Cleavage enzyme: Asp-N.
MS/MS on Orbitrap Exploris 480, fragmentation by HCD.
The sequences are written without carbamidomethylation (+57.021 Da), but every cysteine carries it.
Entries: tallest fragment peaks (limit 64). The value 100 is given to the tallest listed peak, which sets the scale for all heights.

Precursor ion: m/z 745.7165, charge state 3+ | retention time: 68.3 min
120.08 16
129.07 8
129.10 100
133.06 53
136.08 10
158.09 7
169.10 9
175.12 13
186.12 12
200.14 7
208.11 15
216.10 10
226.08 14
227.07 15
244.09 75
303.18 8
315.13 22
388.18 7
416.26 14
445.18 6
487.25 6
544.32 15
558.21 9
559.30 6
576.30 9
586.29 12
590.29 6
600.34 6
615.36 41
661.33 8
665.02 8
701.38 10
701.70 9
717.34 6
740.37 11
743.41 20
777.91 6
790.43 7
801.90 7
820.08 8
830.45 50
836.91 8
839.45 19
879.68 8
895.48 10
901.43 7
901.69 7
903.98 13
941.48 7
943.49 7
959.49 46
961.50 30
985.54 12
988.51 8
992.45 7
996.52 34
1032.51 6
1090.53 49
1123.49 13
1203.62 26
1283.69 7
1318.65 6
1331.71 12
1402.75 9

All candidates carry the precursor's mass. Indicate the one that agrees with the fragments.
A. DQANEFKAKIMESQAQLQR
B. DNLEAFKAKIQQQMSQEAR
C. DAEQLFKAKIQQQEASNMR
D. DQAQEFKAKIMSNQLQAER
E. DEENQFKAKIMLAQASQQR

DQANEFKAKIMESQAQLQR, labeled A. How many b and y ions match? 19 for A, 2 for B, 1 for C, 4 for D and 5 for E.

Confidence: very likely, 90%
What each peak is:
120.08 → Imm-F
158.09 → y1-NH3
175.12 → y1
200.14 → int KA
216.10 → a2
226.08 → b2-H2O
227.07 → b2-NH3
244.09 → b2
303.18 → y2
315.13 → b3
416.26 → y3
544.32 → y4
558.21 → b5
615.36 → y5
743.41 → y6
830.45 → y7
839.45 → y14 2+
901.43 → b16-H2O 2+
903.98 → y15 2+
941.48 → y8-H2O
959.49 → y8
996.52 → y17 2+
1032.51 → b9
1090.53 → y9
1203.62 → y10
1331.71 → y11
1402.75 → y12